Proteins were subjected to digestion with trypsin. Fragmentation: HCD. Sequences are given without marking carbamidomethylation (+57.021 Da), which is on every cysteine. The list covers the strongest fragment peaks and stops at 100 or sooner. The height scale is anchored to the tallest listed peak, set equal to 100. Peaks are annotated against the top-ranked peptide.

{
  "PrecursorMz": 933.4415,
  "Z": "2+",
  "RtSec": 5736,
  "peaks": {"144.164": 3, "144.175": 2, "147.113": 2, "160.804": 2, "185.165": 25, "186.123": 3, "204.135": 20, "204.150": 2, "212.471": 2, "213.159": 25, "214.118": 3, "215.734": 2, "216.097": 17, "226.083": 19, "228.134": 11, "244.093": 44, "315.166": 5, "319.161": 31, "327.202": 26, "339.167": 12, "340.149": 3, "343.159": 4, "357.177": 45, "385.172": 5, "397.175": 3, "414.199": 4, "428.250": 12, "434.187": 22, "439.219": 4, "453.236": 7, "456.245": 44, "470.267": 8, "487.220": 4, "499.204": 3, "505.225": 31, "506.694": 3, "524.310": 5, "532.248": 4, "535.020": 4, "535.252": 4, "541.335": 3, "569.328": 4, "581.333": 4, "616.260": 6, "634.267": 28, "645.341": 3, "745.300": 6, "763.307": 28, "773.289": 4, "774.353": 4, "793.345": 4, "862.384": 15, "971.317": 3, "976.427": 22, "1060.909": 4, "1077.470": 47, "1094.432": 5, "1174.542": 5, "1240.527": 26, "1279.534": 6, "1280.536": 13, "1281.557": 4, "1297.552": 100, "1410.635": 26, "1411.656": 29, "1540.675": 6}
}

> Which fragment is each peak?
147.113 (y1 +K), 204.135 (y2 +G), 319.161 (y3 +D), 434.187 (y4 +D), 505.225 (y5 +A), 634.267 (y6 +E), 763.307 (y7 +E), 862.384 (y8 +V), 976.427 (y9 +N), 1077.470 (y10 +T), 1240.527 (y11 +Y), 1297.552 (y12 +G), 1410.635 (y13 +L), 213.159 (b2 +VL), 327.202 (b3 +N), 456.245 (b4 +E), 569.328 (b5 +L), 186.123 (y2-H2O), 487.220 (y5-H2O), 616.260 (y6-H2O), 745.300 (y7-H2O), 1279.534 (y12-H2O), 1280.536 (y12-NH3), 439.219 (b4-NH3), 185.165 (a2), 428.250 (a4), 541.335 (a5), 214.118 (internal NV), 216.097 (internal TN), 226.083 (internal NE-H2O), 228.134 (internal LN), 244.093 (internal NE), 315.166 (internal TNV), 339.167 (internal LNE-H2O), 343.159 (internal NVE), 357.177 (internal LNE), 414.199 (internal NELG)

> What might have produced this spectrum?
VLNELGYTNVEEADDGK - almost certain, 99%

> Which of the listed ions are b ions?
b2, b3, b4 and b5.

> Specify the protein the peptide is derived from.
Response regulator (B9G79_09925, A0A1Z3N8R7, Bdellovibrio bacteriovorus), residues 24 to 40; number of other genes with the same peptide: 3.

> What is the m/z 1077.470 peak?
m/z 1077.470 is due to y10, that is, the last 10 residues (TNVEEADDGK), charge 1+.